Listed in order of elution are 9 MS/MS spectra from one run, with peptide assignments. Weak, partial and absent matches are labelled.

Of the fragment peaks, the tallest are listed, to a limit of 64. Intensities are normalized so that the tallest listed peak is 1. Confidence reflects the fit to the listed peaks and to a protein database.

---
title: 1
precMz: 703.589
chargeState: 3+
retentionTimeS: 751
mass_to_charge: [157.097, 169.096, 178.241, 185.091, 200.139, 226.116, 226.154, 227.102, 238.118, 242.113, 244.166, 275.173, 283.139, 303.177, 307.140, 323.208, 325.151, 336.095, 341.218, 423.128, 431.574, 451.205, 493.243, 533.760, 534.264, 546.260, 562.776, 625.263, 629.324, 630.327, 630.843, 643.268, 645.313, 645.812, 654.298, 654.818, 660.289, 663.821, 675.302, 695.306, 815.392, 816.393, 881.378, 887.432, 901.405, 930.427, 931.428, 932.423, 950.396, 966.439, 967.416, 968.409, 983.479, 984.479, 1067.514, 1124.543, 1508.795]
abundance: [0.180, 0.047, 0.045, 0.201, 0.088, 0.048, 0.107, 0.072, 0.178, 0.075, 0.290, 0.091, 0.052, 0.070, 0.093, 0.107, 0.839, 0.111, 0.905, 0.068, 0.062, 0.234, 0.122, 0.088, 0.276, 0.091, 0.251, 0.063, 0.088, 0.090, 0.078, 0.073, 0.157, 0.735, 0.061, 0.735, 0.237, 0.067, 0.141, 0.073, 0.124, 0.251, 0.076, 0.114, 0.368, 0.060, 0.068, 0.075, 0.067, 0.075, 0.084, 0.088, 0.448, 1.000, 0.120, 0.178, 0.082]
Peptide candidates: {"RESDES[Phospho]GES[Phospho]APEEGGEGAR": "25%", "RES[Phospho]DESGES[Phospho]APEEGGEGAR": "15%", "RES[Phospho]DES[Phospho]GESAPEEGGEGAR": "15%"}
The fragments leave the site open.
Assignments under the best match:
303.177  y(3) +GAR
546.260  y(6) +GGE
675.302  y(7) +E
901.405  y(9) +PE
451.205  y(9)++

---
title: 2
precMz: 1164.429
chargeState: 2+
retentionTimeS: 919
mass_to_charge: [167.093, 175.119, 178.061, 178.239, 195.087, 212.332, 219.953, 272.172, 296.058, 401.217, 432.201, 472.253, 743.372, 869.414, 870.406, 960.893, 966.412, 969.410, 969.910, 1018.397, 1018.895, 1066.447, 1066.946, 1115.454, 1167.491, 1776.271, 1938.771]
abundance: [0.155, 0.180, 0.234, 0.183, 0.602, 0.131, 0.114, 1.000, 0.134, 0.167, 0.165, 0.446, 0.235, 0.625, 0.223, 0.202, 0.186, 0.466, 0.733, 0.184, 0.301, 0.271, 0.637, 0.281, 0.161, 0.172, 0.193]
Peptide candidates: {"GHPSAGAEEEGGS[Phospho]DGS[Phospho]AAEAEPR": "65%", "GHPS[Phospho]AGAEEEGGSDGS[Phospho]AAEAEPR": "20%"}
The fragments leave the site open.
Assignments under the best match:
175.119  y(1) +R
272.172  y(2) +P
401.217  y(3) +E
472.253  y(4) +A
743.372  y(7) +AAE
195.087  b(2) +GH
869.414  y(9)-H3PO4
1018.397  y(21)-H3PO4++
432.201  b(5)-H2O
167.093  a(2)
1115.454  precursor-H3PO4++
1018.895  y(21)-H3PO4++ iso1

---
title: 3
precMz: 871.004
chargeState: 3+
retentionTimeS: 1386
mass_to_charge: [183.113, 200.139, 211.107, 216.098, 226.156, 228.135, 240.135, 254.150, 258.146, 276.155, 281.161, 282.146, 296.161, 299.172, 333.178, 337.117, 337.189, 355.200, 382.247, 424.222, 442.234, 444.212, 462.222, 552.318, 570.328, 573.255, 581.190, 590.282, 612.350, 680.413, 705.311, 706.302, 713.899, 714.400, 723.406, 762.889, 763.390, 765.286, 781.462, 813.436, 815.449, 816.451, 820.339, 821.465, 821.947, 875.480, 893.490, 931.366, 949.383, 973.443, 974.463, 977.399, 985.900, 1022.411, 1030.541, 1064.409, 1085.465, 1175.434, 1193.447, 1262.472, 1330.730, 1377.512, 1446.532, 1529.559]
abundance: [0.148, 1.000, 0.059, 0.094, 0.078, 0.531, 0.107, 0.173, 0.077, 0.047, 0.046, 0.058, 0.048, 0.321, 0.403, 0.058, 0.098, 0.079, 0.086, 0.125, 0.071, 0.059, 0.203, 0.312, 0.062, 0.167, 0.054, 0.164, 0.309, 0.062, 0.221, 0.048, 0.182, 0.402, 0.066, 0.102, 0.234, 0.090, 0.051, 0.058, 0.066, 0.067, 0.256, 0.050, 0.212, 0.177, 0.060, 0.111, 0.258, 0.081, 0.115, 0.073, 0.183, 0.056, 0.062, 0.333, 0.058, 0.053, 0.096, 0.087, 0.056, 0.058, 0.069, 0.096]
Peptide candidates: {"NLAKPGVTS[Phospho]TSDS[Phospho]EDEDDQEGEK": "35%", "NLAKPGVTSTS[Phospho]DS[Phospho]EDEDDQEGEK": "25%", "NLAKPGVTST[Phospho]SDS[Phospho]EDEDDQEGEK": "15%", "NLAKPGVTS[Phospho]TS[Phospho]DSEDEDDQEGEK": "10%"}
The fragments leave the site open.
Assignments under the best match:
276.155  y(2) +EK
333.178  y(3) +G
462.222  y(4) +E
590.282  y(5) +Q
705.311  y(6) +D
820.339  y(7) +D
949.383  y(8) +E
1064.409  y(9) +D
1193.447  y(10) +E
228.135  b(2) +NL
299.172  b(3) +A
680.413  b(7)
781.462  b(8) +T
258.146  y(2)-H2O
444.212  y(4)-H2O
573.255  y(5)-NH3
931.366  y(8)-H2O
1175.434  y(10)-H2O
1262.472  y(11)-H3PO4
1377.512  y(12)-H3PO4
211.107  b(2)-NH3
281.161  b(3)-H2O
282.146  b(3)-NH3
254.150  b(5)-NH3++
200.139  a(2)
226.156  internal-KP
355.200  internal-PGVT
382.247  internal-KPGV

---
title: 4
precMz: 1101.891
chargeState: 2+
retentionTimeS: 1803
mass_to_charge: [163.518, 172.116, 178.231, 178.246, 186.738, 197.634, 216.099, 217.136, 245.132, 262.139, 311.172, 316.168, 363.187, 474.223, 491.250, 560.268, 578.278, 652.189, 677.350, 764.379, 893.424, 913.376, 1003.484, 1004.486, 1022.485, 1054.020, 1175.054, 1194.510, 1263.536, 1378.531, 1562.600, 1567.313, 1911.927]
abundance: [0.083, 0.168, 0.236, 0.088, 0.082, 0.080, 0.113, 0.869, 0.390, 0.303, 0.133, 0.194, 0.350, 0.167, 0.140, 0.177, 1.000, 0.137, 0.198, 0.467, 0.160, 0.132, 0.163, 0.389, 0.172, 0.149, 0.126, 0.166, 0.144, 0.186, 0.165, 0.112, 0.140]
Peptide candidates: {"MLAES[Phospho]DDS[Phospho]GDEESVSQTDK": "99%"}
Molecular formula: C79H129N21O46P2S
Monoisotopic mass: 2201.7597 Da
Assignments:
262.139  y(2) +DK
363.187  y(3) +T
491.250  y(4) +Q
578.278  y(5) +S
677.350  y(6) +V
764.379  y(7) +S
893.424  y(8) +E
1194.510  y(11) +GDE
245.132  b(2) +ML
316.168  b(3) +A
474.223  y(4)-NH3
560.268  y(5)-H2O
1263.536  y(12)-H3PO4
217.136  a(2)
216.099  internal-SQ

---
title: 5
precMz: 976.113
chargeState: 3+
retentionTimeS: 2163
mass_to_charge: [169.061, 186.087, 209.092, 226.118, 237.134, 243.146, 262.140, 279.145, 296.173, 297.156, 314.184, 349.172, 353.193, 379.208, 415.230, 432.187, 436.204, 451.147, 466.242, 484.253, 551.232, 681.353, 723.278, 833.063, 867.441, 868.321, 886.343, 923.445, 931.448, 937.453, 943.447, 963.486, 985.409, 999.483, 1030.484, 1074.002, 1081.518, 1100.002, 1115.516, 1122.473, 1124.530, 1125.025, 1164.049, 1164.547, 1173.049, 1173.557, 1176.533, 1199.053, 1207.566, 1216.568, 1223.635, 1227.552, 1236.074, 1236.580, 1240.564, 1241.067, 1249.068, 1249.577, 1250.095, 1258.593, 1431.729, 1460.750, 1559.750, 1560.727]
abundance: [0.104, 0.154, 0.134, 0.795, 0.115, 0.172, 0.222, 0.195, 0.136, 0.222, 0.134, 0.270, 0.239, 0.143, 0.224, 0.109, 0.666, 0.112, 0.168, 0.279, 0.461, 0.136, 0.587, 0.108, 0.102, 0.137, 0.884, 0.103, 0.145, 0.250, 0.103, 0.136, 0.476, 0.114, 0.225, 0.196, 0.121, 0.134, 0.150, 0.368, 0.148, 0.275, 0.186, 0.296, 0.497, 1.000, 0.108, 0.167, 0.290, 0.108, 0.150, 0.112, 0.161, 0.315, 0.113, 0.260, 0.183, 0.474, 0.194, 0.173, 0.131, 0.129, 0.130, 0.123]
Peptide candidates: {"ANKTS[Phospho]PTSGEGTRPGGIIHVYGDDSSDK": "95%"}
Molecular formula: C118H189N36O49P
Monoisotopic mass: 2925.3142 Da
Assignments:
262.140  y(2) +DK
349.172  y(3) +S
436.204  y(4) +S
551.232  y(5) +D
723.278  y(7) +GD
886.343  y(8) +Y
985.409  y(9) +V
1122.473  y(10) +H
1559.750  y(15)
937.453  y(18)++ +GTR
1030.484  y(20)++ +GE
1074.002  y(21)++ +S
1124.530  y(22)++ +T
1173.049  y(23)++ +P
186.087  b(2) +AN
314.184  b(3) +K
415.230  b(4) +T
868.321  y(8)-H2O
1115.516  y(22)-H2O++
1164.049  y(23)-H2O++
1164.547  y(23)-NH3++
1207.566  y(24)-H3PO4++
169.061  b(2)-NH3
296.173  b(3)-H2O
297.156  b(3)-NH3
484.253  b(5)-H3PO4
943.447  precursor-H3PO4+++
237.134  internal-HV
243.146  internal-NK
451.147  internal-YGDD
1125.025  y(22)++ iso1
1173.557  y(23)++ iso1

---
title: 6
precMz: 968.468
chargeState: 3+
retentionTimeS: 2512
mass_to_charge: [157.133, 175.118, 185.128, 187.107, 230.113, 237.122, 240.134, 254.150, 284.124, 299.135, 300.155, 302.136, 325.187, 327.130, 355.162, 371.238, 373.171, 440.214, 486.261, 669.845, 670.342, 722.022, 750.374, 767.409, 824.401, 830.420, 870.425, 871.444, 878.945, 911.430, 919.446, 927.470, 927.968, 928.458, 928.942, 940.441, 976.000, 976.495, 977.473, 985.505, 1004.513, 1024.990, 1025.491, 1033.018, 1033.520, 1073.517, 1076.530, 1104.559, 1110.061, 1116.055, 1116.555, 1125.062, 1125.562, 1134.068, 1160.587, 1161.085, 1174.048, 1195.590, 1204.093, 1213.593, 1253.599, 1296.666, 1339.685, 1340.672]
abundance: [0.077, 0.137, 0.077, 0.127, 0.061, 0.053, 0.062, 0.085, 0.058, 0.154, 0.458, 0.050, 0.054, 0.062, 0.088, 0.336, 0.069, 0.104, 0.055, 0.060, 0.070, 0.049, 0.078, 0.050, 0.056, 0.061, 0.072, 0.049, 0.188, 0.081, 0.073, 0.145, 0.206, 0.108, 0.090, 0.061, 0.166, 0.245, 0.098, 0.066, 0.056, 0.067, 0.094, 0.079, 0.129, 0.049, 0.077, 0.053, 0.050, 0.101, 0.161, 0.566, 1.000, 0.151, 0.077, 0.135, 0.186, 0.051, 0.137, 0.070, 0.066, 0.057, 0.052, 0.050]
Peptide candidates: {"LADVSAPSGGPPPPHSPYSGPPSRGS[Phospho]PVR": "60%", "LADVSAPSGGPPPPHS[Phospho]PYSGPPSRGSPVR": "20%", "LADVSAPSGGPPPPHSPYSGPPS[Phospho]RGSPVR": "10%", "LADVSAPSGGPPPPHSPYS[Phospho]GPPSRGSPVR": "10%"}
The fragments leave the site open.
Assignments under the best match:
175.118  y(1) +R
371.238  y(3) +PV
1024.990  y(19)++
1174.048  y(23)++
185.128  b(2) +LA
300.155  b(3) +D
486.261  b(5) +VS
669.845  y(13)-H3PO4++
830.420  y(16)-H3PO4++
878.945  y(17)-H3PO4++
927.470  y(18)-H3PO4++
976.000  y(19)-H3PO4++
1004.513  y(20)-H3PO4++
1033.018  y(21)-H3PO4++
1076.530  y(22)-H3PO4++
1125.062  y(23)-H3PO4++
1160.587  y(24)-H3PO4++
1204.093  y(25)-H3PO4++
157.133  a(2)
187.107  internal-VS
284.124  internal-DVS-H2O
299.135  internal-PSGG
302.136  internal-DVS
373.171  internal-ADVS
670.342  y(13)-H3PO4++ iso1
927.968  y(18)-H3PO4++ iso1
976.495  y(19)-H3PO4++ iso1
1025.491  y(19)++ iso1
1033.520  y(21)-H3PO4++ iso1
1125.562  y(23)-H3PO4++ iso1
1161.085  y(24)-H3PO4++ iso1

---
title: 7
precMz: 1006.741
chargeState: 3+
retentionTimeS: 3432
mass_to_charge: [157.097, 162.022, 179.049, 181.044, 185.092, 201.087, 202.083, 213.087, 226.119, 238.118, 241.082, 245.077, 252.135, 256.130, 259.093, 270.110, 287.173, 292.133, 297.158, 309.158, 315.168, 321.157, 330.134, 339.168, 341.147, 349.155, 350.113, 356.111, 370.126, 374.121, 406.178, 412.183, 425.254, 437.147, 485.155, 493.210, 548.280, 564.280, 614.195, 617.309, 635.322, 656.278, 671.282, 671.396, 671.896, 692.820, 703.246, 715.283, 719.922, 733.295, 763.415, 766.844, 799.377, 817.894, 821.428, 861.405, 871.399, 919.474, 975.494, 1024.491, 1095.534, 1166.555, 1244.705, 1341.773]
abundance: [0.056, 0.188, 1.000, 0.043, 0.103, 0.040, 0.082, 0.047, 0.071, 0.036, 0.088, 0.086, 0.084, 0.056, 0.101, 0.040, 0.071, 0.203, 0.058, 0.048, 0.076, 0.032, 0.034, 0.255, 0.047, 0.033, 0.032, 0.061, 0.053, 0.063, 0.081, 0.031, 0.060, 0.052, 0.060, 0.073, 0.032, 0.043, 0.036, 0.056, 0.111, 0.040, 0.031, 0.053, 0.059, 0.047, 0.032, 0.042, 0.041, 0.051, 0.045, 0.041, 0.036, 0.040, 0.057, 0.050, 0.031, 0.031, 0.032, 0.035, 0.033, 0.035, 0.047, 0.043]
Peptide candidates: {"SPAT[Phospho]PQAKPDGAAGMAAEEEEDEYSGGLC[Carbamidomethyl]": "85%", "S[Phospho]PATPQAKPDGAAGMAAEEEEDEYSGGLC[Carbamidomethyl]": "5%"}
The fragments leave the site open.
Molecular formula: C120H185N32O53PS2
Monoisotopic mass: 3017.1944 Da
Assignments under the best match:
179.049  y(1) +C[Carbamidomethyl]
292.133  y(2) +L
349.155  y(3) +G
406.178  y(4) +G
493.210  y(5) +S
656.278  y(6) +Y
185.092  b(2) +SP
256.130  b(3) +A
437.147  b(4) +T[Phospho]
733.295  b(7) +PQA
238.118  b(3)-H2O
339.168  b(4)-H3PO4
564.280  b(6)-H3PO4
635.322  b(7)-H3PO4
715.283  b(7)-H2O
763.415  b(8)-H3PO4
975.494  b(10)-H3PO4
157.097  a(2)
201.087  internal-AE
202.083  internal-SGG
213.087  internal-PD
226.119  internal-PQ
241.082  internal-EE-H2O
245.077  internal-ED
259.093  internal-EE
270.110  internal-PDG
297.158  internal-PQA
315.168  internal-SGGL
330.134  internal-AEE
341.147  internal-PDGA
350.113  internal-PAT[Phospho]
356.111  internal-EED-H2O
374.121  internal-EED
412.183  internal-PDGAA
425.254  internal-PQAK

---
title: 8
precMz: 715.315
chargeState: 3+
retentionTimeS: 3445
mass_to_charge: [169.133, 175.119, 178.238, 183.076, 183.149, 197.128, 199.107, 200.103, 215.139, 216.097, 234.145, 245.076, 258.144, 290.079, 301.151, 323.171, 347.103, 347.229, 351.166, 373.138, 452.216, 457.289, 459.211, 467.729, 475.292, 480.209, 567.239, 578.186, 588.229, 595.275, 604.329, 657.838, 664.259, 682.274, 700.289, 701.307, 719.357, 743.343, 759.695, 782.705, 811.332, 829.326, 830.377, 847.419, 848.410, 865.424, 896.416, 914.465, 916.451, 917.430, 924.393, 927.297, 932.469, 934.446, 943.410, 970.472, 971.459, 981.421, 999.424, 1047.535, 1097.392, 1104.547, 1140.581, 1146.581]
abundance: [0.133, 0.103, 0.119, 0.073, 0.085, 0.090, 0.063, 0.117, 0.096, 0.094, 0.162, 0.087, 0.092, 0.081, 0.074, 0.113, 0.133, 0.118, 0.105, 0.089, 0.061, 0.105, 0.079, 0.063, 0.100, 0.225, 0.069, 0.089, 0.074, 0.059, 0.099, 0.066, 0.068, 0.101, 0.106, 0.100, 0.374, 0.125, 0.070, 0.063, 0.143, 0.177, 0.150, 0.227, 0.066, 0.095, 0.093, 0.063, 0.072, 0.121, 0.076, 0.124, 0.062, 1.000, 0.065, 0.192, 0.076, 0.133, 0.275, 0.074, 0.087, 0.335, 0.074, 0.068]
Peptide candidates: {"ELS[Phospho]GESDELGISQDEQLSK": "90%", "ELSGES[Phospho]DELGISQDEQLSK": "5%"}
The fragments leave the site open.
Molecular formula: C84H139N22O41P
Monoisotopic mass: 2142.9206 Da
Assignments under the best match:
234.145  y(2) +SK
347.229  y(3) +L
475.292  y(4) +Q
604.329  y(5) +E
719.357  y(6) +D
847.419  y(7) +Q
934.446  y(8) +S
467.729  y(8)++
1047.535  y(9) +I
1104.547  y(10) +G
927.297  b(8)
1097.392  b(10) +LG
830.377  y(7)-NH3
916.451  y(8)-H2O
917.430  y(8)-NH3
459.211  y(8)-NH3++
578.186  b(5)-H2O
700.289  b(7)-H3PO4
829.326  b(8)-H3PO4
999.424  b(10)-H3PO4
215.139  a(2)
216.097  internal-SQ
245.076  internal-DE
258.144  internal-GIS
373.138  internal-QDE

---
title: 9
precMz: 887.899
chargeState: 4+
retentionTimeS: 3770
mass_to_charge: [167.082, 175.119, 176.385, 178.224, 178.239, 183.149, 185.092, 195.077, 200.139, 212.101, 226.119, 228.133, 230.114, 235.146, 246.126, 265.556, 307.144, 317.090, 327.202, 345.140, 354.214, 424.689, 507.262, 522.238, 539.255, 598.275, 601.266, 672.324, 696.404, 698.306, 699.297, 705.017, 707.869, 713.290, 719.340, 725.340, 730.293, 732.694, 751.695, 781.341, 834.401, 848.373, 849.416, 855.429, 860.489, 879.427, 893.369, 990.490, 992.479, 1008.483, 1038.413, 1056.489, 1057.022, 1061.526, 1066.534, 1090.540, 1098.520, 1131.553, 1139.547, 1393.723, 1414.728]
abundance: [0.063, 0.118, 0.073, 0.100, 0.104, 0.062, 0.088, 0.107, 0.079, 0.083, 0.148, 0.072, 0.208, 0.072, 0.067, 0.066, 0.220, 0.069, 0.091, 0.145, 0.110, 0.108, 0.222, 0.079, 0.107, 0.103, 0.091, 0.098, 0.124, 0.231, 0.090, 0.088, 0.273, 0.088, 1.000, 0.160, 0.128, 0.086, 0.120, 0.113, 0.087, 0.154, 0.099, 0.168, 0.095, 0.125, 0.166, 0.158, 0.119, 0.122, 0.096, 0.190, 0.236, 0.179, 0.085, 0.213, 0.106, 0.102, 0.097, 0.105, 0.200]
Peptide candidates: {"TQDQQEYYVTT[Phospho]PGAEVEDPQKATAVPDSLC[Carbamidomethyl]K": "70%", "TQDQQEYYVT[Phospho]TPGAEVEDPQKATAVPDSLC[Carbamidomethyl]K": "15%"}
The fragments leave the site open.
Assignments under the best match:
307.144  y(2) +C[Carbamidomethyl]K
507.262  y(4) +SL
719.340  y(6) +PD
990.490  y(9) +TAV
1061.526  y(10) +A
1414.728  y(13) +PQK
707.869  y(13)++
879.427  y(16)++ +VED
672.324  y(19)+++ +GAE
230.114  b(2) +TQ
345.140  b(3) +D
601.266  b(5) +QQ
730.293  b(6) +E
893.369  b(7) +Y
212.101  b(2)-H2O
1038.413  b(8)-H2O
200.139  internal-KA
226.119  internal-PQ
354.214  internal-PQK

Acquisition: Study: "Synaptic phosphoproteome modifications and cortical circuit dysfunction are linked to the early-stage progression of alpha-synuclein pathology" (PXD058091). This sample is of Mus musculus origin. The sample: strain: C57; material: sensorimotor cortex homogenate; treatment: alpha-synuclein preformed fibrils; time: 3 months post-injection; extract: phosphopeptide enrichment (PolyMAC). Digestion was done with trypsin. The instrument in this experiment was Orbitrap Fusion Lumos; ions were fragmented by HCD.